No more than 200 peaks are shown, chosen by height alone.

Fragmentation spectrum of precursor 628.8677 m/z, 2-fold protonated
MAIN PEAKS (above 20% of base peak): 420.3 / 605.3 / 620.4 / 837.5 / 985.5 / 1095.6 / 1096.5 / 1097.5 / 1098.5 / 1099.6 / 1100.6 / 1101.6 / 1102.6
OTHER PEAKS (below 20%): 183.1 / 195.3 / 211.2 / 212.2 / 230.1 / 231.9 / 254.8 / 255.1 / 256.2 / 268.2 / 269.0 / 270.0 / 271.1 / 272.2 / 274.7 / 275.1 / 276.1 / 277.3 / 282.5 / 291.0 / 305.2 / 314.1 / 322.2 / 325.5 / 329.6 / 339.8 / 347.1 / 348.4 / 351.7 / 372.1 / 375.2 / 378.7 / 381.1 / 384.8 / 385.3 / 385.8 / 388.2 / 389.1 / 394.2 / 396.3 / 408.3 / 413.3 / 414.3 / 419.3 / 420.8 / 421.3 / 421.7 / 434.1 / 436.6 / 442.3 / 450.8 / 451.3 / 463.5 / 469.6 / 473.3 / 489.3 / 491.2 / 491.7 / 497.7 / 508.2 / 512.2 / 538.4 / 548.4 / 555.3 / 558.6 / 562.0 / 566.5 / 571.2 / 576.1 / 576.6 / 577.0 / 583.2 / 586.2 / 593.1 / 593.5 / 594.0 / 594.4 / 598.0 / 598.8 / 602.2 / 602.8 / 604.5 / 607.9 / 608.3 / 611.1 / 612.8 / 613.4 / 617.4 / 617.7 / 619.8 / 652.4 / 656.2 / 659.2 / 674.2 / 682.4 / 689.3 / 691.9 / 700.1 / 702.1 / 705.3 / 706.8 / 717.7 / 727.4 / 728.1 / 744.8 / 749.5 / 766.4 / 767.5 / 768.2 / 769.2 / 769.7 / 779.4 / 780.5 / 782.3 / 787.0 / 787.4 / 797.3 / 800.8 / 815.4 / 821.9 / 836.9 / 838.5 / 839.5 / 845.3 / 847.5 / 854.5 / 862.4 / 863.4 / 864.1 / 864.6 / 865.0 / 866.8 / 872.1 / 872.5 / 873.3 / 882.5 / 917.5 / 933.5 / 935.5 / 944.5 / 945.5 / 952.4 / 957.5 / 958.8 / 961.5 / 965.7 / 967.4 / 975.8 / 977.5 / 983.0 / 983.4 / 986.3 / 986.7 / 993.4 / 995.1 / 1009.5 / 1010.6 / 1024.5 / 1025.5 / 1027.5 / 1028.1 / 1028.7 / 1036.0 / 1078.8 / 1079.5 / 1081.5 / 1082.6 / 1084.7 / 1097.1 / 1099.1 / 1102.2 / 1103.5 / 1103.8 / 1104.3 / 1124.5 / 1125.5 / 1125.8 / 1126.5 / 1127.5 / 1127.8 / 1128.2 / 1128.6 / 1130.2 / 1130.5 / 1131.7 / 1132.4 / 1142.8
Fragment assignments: y2-NH3 (255.1), y2 (272.2), y3 (385.3), b1 (420.3), y4 (442.3), b2 (491.2), y5 (555.3), b3 (605.3), prec-H2O++ (619.8), y6 (652.4), y7-NH3 (749.5), y7 (766.4), y7 isotope (767.5), b5 (815.4), y8 (837.5), y8 isotope (838.5), b6 (872.5), b6 isotope (873.3), b7 (985.5), b8 (1082.6)
Matches:
- (tmtpro)-DANPLGLPR: 99%
Modifications: a TMTpro tag on the N-terminus | Formula: C49[13C]7H94N14[15N]2O16 | Monoisotopic mass: 1255.7209 Da | Share of listed intensity explained: 28% | Protein match: 2,5-dioxovalerate dehydrogenase (KY5_1790c, A0A291Q5J3) | Protein's organism: Streptomyces formicae | Order not shown by the fragments: none

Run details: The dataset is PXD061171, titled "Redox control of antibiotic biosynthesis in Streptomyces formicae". This sample is of Streptomyces formicae origin. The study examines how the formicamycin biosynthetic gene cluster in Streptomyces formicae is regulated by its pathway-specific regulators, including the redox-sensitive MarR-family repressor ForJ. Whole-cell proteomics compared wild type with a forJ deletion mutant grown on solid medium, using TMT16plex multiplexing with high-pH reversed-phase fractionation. Protease: trypsin. Fragmentation was carried out by CID, with Orbitrap Eclipse as the instrument. MS2 resolution: low (0.5 m/z tolerance).